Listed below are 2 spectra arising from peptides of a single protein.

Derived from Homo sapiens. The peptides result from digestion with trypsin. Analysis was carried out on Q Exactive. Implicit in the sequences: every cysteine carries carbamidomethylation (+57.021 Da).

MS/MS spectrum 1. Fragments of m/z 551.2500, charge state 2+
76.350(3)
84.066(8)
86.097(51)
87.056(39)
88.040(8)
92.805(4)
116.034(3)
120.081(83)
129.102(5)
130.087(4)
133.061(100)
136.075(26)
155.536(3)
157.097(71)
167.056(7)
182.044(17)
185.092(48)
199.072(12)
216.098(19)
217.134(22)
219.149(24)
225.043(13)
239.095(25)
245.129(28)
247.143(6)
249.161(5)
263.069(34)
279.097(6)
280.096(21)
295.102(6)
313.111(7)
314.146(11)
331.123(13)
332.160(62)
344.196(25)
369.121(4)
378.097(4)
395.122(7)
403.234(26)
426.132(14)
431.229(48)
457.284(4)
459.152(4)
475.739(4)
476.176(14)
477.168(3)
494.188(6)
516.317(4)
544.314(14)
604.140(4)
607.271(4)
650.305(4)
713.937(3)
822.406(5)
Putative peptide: SPFVIYDM[+15.9949]N (prob. 99%)
Marked peaks:
- y1, 133.061
- y2, 280.096
- y3, 395.122
- b2, 185.092
- b3, 332.160
- b4, 431.229
- b5, 544.314
- b7, 822.406
- y1-NH3, 116.034
- y2-CH4SO, 216.098
- y2-NH3, 263.069
- y3-CH4SO, 331.123
- y3-NH3, 378.097
- y4-CH4SO, 494.188
- y5-CH4SO, 607.271
- b3-H2O, 314.146
- a2, 157.097
- a4, 403.234
- a5, 516.317
- internal PF-CO, 217.134
- internal FV-CO, 219.149
- internal PF, 245.129
- internal FV, 247.143
- internal YD, 279.097
- internal PFV, 344.196
- internal YDM[+15.9949], 426.132
- internal PFVI, 457.284
- imm L/I, 86.097
- imm N, 87.056
- imm D, 88.040
- imm F, 120.081
- imm Y, 136.075

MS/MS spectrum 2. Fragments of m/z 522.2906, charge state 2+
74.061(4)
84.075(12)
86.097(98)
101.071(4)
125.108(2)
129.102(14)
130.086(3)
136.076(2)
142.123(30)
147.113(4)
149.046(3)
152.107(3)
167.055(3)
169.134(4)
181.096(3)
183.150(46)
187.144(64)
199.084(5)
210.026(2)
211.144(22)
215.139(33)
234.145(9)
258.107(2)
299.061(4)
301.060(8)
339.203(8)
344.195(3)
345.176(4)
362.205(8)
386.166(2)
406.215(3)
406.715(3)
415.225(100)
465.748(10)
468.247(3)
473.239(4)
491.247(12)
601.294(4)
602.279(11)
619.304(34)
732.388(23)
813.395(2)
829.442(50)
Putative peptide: ITPLQEQSK (prob. 99%)
Marked peaks:
- y1, 147.113
- y2, 234.145
- y3, 362.205
- y4, 491.247
- y5, 619.304
- y6, 732.388
- y7, 829.442
- y7++, 415.225
- y8++, 465.748
- b2, 215.139
- y1-H2O, 129.102
- y1-NH3, 130.086
- y3-H2O, 344.195
- y3-NH3, 345.176
- y4-H2O, 473.239
- y5-H2O, 601.294
- y5-NH3, 602.279
- y7-H2O++, 406.215
- y7-NH3++, 406.715
- a2, 187.144
- internal PL-CO, 183.150
- internal PL, 211.144
- internal QE, 258.107
- internal PLQ, 339.203
- internal QEQ, 386.166
- internal PLQE, 468.247
- imm T, 74.061
- imm L/I, 86.097
- imm Q, 101.071

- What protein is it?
  Peroxisome proliferator-activated receptor gamma (PPARG, P37231).

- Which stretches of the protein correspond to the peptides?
  SPFVIYDMN (273-281), ITPLQEQSK (295-303).

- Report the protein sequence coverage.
  18 of 505 residues covered (4%).